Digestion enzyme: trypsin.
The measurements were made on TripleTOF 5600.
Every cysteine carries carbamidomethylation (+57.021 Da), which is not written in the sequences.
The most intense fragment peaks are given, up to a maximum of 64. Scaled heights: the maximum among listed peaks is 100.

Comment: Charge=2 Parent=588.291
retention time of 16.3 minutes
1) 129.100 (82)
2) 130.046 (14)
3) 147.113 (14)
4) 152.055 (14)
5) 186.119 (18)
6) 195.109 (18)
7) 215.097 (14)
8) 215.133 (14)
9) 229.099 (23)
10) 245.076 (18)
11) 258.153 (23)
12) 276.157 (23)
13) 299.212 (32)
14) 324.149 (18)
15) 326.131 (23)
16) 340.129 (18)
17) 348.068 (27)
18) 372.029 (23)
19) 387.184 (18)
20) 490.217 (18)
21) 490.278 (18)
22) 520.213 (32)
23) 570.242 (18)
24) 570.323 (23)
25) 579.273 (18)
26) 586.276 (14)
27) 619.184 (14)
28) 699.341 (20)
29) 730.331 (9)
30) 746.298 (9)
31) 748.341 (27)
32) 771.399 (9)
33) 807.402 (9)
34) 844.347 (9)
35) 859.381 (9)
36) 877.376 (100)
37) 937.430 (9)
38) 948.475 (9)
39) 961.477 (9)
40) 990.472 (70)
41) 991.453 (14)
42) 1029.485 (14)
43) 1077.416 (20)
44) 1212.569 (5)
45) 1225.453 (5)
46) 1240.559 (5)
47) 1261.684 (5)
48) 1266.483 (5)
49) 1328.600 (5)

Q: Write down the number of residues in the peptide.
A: Its length is 10 residues.

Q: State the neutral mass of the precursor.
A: A neutral mass of 1174.567 Da follows from (m/z − 1.00728) × 2.

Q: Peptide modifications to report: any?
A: No modification to report.

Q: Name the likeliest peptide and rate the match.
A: GKIEEVDEEK (high, 99%)

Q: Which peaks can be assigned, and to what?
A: y_1+ 147.113, y_2+ 276.157, b_3+ 299.212, y_3-H2O+ 387.184, y_6-H2O+ 730.331, y_6+ 748.341, b_7+ 771.399, y_7-H2O+ 859.381, y_7+ 877.376, y_8+ 990.472, b_9+ 1029.485